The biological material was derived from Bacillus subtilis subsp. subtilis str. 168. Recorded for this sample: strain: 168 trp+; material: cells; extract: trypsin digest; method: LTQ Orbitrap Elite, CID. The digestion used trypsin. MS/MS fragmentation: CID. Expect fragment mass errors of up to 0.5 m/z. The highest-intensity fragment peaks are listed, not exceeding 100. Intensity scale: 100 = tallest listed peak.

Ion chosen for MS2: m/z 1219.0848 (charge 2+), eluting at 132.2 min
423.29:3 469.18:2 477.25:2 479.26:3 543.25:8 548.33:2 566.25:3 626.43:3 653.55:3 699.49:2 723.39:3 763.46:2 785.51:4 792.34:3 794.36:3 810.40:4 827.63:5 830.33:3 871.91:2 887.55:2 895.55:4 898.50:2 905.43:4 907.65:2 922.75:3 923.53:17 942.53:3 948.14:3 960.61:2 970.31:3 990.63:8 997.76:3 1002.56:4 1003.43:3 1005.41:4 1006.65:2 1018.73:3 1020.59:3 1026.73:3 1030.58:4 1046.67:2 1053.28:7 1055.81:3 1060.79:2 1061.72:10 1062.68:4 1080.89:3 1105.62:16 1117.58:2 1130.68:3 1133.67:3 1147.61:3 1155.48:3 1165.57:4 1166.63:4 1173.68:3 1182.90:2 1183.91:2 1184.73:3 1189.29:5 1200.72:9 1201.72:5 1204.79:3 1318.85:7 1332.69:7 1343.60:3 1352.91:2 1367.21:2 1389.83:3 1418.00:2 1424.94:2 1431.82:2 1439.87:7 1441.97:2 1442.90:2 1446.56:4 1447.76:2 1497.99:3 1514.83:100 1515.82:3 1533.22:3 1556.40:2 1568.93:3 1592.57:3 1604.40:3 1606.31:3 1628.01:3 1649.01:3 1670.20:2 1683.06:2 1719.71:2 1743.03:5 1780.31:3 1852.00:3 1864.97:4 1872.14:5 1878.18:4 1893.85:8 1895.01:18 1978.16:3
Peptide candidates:
1) EMAYAEDIPVNVSMNEAIELAK | secure
Modified residues: none
Chemical formula: C105H169N25O37S2
Calculated mass: 2436.1553 Da
Bonds covered: 11 of 21
Organism: Bacillus subtilis
Precursor neutral mass: 2436.155 Da
Cleavage: one end was not made by the enzyme
What each peak is:
b4-H2O+	477.25
b5-H2O+	548.33
b5+	566.25
b7-H2O+	792.34
b7+	810.40
y8+	887.55
a8+	895.55
b8-H2O+	905.43
b8+	923.53
b9-H2O+	1002.56
b9-H2O+ M+1	1003.43
y9+	1018.73
b9+	1020.59
y10+	1105.62
y11+	1204.79
y12+	1318.85
b12+	1332.69
y14+	1514.83
y14+ M+1	1515.82
y15+	1628.01
y16+	1743.03
b17+	1864.97
y17+	1872.14